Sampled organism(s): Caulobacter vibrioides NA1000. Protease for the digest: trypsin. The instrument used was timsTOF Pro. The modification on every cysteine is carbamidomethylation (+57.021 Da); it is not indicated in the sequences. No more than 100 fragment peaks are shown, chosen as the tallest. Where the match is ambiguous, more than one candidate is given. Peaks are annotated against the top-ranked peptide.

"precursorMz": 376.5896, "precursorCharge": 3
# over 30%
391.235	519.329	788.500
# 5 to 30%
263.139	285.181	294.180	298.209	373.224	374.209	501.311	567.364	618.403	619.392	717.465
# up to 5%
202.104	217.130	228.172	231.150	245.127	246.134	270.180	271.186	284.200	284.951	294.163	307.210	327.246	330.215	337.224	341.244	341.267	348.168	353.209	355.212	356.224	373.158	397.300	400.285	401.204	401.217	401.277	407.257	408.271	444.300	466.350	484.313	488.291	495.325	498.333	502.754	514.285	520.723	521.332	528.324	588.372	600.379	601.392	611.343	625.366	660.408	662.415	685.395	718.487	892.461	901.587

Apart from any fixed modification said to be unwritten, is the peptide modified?
The answer is no.

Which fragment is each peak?
294.180 = y2 +FK, 391.235 = y3 +P, 519.329 = y4 +K, 618.403 = y5 +V, 717.465 = y6 +V, 788.500 = y7 +A, 901.587 = y8 +I, 373.224 = y3-H2O, 374.209 = y3-NH3, 228.172 = int(VK), 245.127 = int(PF), 270.180 = int(AVV)

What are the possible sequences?
LIIAVVKPFK
ID confidence: secure